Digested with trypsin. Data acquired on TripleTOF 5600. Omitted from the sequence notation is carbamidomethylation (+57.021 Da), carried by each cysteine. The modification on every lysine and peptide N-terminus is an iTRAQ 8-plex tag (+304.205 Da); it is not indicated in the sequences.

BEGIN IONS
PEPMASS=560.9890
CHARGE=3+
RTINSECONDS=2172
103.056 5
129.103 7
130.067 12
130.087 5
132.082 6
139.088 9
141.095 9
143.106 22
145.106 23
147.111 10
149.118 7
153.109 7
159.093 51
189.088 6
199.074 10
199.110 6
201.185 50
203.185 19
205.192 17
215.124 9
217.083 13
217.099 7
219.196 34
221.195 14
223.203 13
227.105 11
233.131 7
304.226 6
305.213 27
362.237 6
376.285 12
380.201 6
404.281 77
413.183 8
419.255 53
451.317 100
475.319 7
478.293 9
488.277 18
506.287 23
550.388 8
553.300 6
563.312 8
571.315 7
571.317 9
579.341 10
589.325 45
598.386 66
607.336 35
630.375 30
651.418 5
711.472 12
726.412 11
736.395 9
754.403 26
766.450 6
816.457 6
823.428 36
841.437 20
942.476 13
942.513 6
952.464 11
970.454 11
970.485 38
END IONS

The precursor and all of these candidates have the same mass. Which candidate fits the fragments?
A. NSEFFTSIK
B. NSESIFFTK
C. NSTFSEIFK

Candidate C: NSTFSEIFK.

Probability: 0.90
Fragment matches:
451.317  y1
598.386  y2
419.255  b1
589.325  b3-H2O
970.485  b6
823.428  b5-H2O
607.336  b3
305.213  intact tag
754.403  b4
506.287  b2
841.437  b5
488.277  b2-H2O
217.083  SE internal
711.472  y3
726.412  a4
952.464  b6-H2O
579.341  a3
478.293  a2
736.395  b4-H2O
189.088  ST internal